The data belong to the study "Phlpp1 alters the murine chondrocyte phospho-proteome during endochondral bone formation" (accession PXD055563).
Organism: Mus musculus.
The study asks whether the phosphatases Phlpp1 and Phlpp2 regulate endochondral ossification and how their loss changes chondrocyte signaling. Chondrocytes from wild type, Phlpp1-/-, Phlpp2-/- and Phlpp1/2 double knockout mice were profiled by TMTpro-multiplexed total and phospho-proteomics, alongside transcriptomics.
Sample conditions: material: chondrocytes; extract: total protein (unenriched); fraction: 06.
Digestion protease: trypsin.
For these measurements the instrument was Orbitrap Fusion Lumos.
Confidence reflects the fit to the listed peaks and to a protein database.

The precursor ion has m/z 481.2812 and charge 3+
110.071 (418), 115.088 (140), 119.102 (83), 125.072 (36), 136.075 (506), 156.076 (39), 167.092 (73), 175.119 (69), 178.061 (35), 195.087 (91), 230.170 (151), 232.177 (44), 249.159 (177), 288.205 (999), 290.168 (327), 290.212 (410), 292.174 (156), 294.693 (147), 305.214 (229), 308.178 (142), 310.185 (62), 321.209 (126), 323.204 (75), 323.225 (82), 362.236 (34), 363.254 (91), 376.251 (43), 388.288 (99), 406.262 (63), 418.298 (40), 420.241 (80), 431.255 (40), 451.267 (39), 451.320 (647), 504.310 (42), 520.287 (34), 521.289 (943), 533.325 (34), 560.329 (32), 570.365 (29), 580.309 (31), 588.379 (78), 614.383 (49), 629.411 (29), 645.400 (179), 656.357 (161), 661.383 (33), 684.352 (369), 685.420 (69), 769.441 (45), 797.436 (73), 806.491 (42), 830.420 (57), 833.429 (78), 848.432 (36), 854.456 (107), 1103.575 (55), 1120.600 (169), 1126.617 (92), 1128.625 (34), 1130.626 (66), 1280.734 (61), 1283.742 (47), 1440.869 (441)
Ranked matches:
* [TMTpro]-TN[Deamidated]YIGHK[TMTpro] | 99%
Mods: a TMTpro tag on the N-terminus, deamidation on N2 and a TMTpro tag on K7; Theoretical neutral mass: 1440.8222 Da; Explained intensity: 45%; Protein match: Thrombospondin-1 (Thbs1, P35441); Position in protein: 256-262; Taxon: Mus musculus; Neutral mass: 1440.822 Da; Residues the ladder does not order: none
Peak assignments:
110.071 418 imm. H
115.088 140 ?
119.102 83 ?
125.072 36 ?
136.075 506 imm. Y
156.076 39 ?
167.092 73 int GH-CO
175.119 69 ?
178.061 35 ?
195.087 91 int GH
230.170 151 ?
232.177 44 ?
249.159 177 ?
288.205 999 ?
290.168 327 ?
290.212 410 ?
292.174 156 ?
294.693 147 y2²⁺
305.214 229 intact tag
308.178 142 ?
310.185 62 ?
321.209 126 ?
323.204 75 y3²⁺
323.225 82 ?
362.236 34 ?
363.254 91 ?
376.251 43 ?
388.288 99 ?
406.262 63 b1
418.298 40 ?
420.241 80 ?
431.255 40 ?
451.267 39 ?
451.320 647 y1
504.310 42 ?
520.287 34 ?
521.289 943 b2
533.325 34 ?
560.329 32 ?
570.365 29 y2-H2O
580.309 31 ?
588.379 78 y2
614.383 49 ?
629.411 29 ?
645.400 179 y3
656.357 161 a3
661.383 33 ?
684.352 369 b3
685.420 69 ?
769.441 45 a4
797.436 73 b4
806.491 42 ?
830.420 57 ?
833.429 78 ?
848.432 36 ?
854.456 107 b5
1103.575 55 ?
1120.600 169 ?
1126.617 92 ?
1128.625 34 ?
1130.626 66 ?
1280.734 61 ?
1283.742 47 ?
1440.869 441 ?